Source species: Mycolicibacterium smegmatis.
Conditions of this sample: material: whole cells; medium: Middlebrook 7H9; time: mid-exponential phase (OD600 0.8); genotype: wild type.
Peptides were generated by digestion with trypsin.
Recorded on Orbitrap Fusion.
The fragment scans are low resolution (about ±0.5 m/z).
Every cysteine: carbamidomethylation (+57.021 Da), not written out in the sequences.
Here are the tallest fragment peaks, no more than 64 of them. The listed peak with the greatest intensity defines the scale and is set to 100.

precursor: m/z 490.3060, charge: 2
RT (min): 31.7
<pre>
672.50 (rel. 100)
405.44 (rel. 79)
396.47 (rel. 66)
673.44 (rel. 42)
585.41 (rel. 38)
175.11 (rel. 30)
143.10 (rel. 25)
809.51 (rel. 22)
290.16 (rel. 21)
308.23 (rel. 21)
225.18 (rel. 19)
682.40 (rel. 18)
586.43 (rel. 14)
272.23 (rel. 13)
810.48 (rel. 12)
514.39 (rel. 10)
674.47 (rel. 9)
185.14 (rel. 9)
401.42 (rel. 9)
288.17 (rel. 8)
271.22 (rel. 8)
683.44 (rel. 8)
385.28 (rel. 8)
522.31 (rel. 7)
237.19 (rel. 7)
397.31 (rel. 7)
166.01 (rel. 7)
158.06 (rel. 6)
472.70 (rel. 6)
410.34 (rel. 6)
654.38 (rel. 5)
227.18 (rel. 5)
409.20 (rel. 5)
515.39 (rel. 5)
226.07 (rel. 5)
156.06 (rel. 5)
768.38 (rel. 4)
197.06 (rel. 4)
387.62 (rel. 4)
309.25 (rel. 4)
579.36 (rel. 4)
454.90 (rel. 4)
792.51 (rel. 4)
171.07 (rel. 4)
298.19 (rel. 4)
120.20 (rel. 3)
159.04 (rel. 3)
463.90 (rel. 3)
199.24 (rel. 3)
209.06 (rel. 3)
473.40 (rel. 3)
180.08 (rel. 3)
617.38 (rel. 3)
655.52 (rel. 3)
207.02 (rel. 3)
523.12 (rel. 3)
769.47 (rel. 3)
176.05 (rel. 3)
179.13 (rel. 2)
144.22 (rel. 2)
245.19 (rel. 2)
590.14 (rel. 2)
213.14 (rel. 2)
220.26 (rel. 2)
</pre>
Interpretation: AVHSALLLR
Conf.: very high, 99%
Modified residues: none
Molecular formula: C44H78N14O11
Monoisotopic mass: 978.5974 Da
Error: -0.0 ppm
Explained intensity: 70%
Species: Mycolicibacterium smegmatis
Matched peaks: [(143.10, "a2"), (158.06, "y1-NH3"), (171.07, "b2"), (175.11, "y1"), (271.22, "y2-NH3"), (288.17, "y2"), (290.16, "b3-H2O"), (308.23, "b3"), (396.47, "y7-H2O²⁺"), (401.42, "y3"), (405.44, "y7²⁺"), (514.39, "y4"), (579.36, "b6"), (585.41, "y5"), (586.43, "y5 M+1"), (654.38, "y6-H2O"), (672.50, "y6"), (673.44, "y6 M+1"), (792.51, "y7-NH3"), (809.51, "y7"), (810.48, "y7 M+1")]